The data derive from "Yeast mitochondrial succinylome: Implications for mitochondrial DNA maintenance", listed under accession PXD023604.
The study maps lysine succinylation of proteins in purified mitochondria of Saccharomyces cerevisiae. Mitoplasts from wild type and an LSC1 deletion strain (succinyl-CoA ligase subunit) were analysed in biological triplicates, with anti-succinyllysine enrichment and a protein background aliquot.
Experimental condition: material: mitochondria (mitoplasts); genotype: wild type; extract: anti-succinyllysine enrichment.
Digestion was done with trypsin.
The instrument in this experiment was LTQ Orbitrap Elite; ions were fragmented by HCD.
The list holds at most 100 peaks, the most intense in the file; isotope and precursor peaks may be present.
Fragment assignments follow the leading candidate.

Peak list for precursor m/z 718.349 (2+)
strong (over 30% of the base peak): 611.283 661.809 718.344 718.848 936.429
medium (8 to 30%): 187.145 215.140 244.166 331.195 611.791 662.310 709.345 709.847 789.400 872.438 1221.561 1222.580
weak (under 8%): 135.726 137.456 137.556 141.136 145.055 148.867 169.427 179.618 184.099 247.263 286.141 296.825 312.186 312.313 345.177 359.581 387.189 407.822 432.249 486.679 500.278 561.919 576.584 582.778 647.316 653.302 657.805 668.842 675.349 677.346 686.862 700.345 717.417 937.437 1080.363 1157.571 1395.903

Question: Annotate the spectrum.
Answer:
- 244.166: y2 +PK
- 331.195: y3 +S
- 432.249: y4 +T
- 675.349: y6 +GW
- 789.400: y7 +N
- 936.429: y8 +M[Oxidation]
- 582.778: y9(2+) +K[Succinyl]
- 1221.561: y10 +G
- 611.283: y10(2+)
- 661.809: y11(2+) +T
- 215.140: b2 +LT
- 500.278: b4 +GK[Succinyl]
- 647.316: b5 +M[Oxidation]
- 1157.571: y10-64
- 653.302: y11-17(2+)
- 187.145: a2
- 709.345: prec-18(2+)
- 286.141: internal GK[Succinyl]
- 387.189: internal TGK[Succinyl]
- 611.791: y10(2+) iso1
- 662.310: y11(2+) iso1
- 709.847: prec-18(2+) iso1
- 937.437: y8 iso1

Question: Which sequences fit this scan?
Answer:
1. LTGK[Succinyl]M[Oxidation]NGWTSPK, probability 99%